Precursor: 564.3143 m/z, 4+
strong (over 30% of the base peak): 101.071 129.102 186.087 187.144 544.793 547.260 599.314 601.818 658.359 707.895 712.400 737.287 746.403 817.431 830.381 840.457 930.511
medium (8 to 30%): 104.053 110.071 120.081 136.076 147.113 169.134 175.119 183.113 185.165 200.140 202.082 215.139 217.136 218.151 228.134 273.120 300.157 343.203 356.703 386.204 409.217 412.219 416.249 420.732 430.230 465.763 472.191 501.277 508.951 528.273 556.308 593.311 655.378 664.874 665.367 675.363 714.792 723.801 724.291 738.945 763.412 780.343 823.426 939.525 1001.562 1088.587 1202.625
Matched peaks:
175.119  y1 +R
547.260  y4 +GWE
675.363  y5 +K
746.403  y6 +A
817.431  y7 +A
409.217  y7(2+)
930.511  y8 +L
465.763  y8(2+)
1001.562  y9 +A
501.277  y9(2+)
1088.587  y10 +S
544.793  y10(2+)
1202.625  y11 +N
601.818  y11(2+)
658.359  y12(2+) +L
707.895  y13(2+) +V
186.087  b2 +AN
528.273  b5 +VKD
599.314  b6 +A
300.157  b6(2+)
712.400  b7 +L
356.703  b7(2+)
840.457  b8 +Q
420.732  b8(2+)
939.525  b9 +V
593.311  y11-NH3(2+)
763.412  y14-NH3(2+)
823.426  b8-NH3
412.219  b8-NH3(2+)
200.140  internal AK
202.082  internal NS
228.134  internal QV
273.120  internal NSA
386.204  internal LNSA
101.071  immonium Q
Candidate: ANVKDALQVLNSALAAKGWER
Certainty: 0.99
Other contenders: n/a
Elemental formula: C99H164N30O30; Calculated monoisotopic mass: 2253.2230 Da; Precursor error: +2.3 ppm; Explained intensity: 66%; Cleavages seen: 15 of 20; Organism: Akkermansia muciniphila; Order not fixed by the main ion series: A1-N2, V3-D5, G18-E20

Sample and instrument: The biological source of the sample is Akkermansia muciniphila ATCC BAA-835. Sample conditions: strain: MucT (ATCC BAA-835); material: cells; medium: basal medium; treatment: vehicle control; time: 21 h. enzyme=trypsin. Precursors were fragmented using HCD; instrument: Orbitrap Exploris 480.